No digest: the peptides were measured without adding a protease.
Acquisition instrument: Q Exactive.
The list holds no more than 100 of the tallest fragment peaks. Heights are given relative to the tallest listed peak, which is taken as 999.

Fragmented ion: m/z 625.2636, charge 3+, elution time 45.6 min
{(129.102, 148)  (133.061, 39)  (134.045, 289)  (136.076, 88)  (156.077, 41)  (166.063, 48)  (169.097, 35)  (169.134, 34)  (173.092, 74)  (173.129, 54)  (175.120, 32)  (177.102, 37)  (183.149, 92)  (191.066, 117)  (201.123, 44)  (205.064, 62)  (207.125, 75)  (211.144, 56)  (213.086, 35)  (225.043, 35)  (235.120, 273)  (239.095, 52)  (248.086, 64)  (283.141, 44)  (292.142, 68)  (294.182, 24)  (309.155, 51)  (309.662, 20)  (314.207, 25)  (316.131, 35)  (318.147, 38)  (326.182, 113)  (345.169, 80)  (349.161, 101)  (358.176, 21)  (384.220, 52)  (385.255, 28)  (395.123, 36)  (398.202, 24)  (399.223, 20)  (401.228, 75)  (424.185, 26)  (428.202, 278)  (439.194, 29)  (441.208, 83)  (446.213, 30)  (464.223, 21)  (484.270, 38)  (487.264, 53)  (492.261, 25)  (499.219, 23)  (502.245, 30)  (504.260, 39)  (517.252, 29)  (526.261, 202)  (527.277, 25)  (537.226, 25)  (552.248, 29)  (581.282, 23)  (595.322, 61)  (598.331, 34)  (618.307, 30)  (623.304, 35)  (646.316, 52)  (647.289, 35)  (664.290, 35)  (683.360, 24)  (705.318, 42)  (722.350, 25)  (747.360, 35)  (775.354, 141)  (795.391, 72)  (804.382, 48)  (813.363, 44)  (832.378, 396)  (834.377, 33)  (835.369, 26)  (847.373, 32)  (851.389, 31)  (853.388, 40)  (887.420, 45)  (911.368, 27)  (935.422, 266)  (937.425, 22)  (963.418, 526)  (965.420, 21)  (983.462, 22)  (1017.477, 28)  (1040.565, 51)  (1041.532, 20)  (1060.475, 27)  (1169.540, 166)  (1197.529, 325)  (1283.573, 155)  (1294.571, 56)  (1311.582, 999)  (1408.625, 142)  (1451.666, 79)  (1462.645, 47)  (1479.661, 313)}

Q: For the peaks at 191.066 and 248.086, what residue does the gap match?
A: For a gap of 57.020, the match is glycine (G), with residue mass 57.021.

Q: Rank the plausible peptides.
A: GMRPGFEGMPHNPAM[Oxidation]GGD, probability 0.99

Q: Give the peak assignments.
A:
b(12)	1311.582
b(9)	963.418
b(8)	832.378
b(11)	1197.529
b(14)	1479.661
y(1)	134.045
int. PH	235.120
a(9)	935.422
a(11)	1169.540
a(12)	1283.573
b(13)	1408.625
b(7)	775.354
y(2)	191.066
int. PHN	349.161
b(3)	345.169
a(14)	1451.666
int. PH-28	207.125
y(3)	248.086
int. M[Oxidation]G	205.064
b(6)	646.316
a(8)	804.382
b(14)-17	1462.645
int. NPA	283.141
y(4)	395.123
int. PA	169.097
a(7)	747.360
int. PAM[Oxidation]	316.131
b(12)-18^2+	647.289
int. PHNPAM[Oxidation]	664.290
y(9)-64	847.373
int. PHNP	446.213
int. PHNPA	517.252
b(10)	1060.475
y(9)	911.368

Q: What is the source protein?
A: Ameloblastin (AMBN, Q9NP70), residues 284 to 301.

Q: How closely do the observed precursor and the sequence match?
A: Calculated m/z 625.2641 implies an error of -0.8 ppm.

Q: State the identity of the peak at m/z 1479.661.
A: The peak at m/z 1479.661 belongs to b(14), i.e. the first 14 residues (GMRPGFEGMPHNPA), charge 1+.

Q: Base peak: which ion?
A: It is b(12) at m/z 1311.582: the first 12 residues (GMRPGFEGMPHN), charge 1+.